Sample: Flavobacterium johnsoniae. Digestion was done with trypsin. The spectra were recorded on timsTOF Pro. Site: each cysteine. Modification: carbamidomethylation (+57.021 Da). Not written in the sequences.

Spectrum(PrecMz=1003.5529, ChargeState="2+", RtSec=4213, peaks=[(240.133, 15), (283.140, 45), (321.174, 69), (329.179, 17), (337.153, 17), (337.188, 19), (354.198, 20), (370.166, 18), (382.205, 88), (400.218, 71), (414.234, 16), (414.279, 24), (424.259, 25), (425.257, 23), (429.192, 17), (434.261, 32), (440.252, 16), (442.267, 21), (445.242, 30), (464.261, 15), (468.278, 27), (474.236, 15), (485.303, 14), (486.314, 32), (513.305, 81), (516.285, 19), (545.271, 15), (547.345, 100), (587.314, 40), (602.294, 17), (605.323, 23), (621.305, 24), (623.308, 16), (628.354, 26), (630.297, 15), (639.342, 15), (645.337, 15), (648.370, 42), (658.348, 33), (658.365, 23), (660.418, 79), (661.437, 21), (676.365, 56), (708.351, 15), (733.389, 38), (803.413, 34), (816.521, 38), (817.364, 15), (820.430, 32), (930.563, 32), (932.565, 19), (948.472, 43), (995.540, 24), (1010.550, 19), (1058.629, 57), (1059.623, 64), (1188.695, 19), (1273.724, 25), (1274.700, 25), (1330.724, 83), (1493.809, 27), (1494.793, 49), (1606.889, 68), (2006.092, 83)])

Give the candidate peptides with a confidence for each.
AAASVLYGSQGANGVILLSSK
P(correct): 99%

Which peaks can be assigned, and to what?
y5 = 547.345, b5-H2O = 382.205, precursor = 2006.092, y14 = 1330.724, b6 = 513.305, y6 = 660.418, b5 = 400.218, y3 = 321.174, y16 = 1606.889, y11 = 1058.629, b7 = 676.365, b4-H2O = 283.140, b10 = 948.472, a7 = 648.370, y8 = 816.521, b8 = 733.389, b7-H2O = 658.348, b9 = 820.430, y4 = 434.261, y9 = 930.563, y15 = 1493.809, y13-H2O++ = 628.354, y13 = 1273.724